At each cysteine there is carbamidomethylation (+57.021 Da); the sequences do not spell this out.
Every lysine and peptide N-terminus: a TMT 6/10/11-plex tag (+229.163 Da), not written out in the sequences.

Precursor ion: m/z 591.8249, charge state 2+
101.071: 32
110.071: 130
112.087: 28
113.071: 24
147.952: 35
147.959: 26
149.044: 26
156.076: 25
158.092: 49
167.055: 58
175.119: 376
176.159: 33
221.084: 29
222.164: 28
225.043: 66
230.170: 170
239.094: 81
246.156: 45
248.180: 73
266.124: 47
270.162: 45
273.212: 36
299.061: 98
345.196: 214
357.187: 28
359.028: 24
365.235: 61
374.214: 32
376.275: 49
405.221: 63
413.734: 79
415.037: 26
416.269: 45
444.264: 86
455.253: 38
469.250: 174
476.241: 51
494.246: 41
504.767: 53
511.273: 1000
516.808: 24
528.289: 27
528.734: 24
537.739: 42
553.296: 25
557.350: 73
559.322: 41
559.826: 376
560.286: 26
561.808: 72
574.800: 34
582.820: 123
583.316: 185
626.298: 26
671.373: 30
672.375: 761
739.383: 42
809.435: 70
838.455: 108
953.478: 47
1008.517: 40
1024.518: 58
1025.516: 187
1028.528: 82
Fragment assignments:
y_1 +R	175.119
y_2 +A	246.156
y_3 +Q	374.214
y_4 +H	511.273
y_5 +D	626.298
y_6 +L	739.383
y_7 +V	838.455
b_1 +D	345.196
b_2 +V	444.264
b_3 +L	557.350
b_4 +D	672.375
b_5 +H	809.435
b_5 2+	405.221
b_6 2+ +Q	469.250
b_7 2+ +A	504.767
y_1-NH3	158.092
y_3-NH3	357.187
y_4-NH3	494.246
a_2	416.269
precursor-H2O 2+	582.820
precursor-NH3 2+	583.316
internal HQ	266.124
Q immonium	101.071
H immonium	110.071
R-NH3 immonium	112.087
intact tag	230.170
Candidate: DVLDHQAR
ID confidence: confident, 99%
Explained intensity: 65%
Protein's organism: Oceanidesulfovibrio marinus

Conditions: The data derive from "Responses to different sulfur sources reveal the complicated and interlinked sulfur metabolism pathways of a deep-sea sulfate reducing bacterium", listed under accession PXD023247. Organism: Oceanidesulfovibrio marinus. Conditions of this sample: run type: fraction series; strain: CS1; material: cells. Proteins were cut into peptides with trypsin. Peptides were fragmented with HCD and the spectra were recorded on Q Exactive Plus.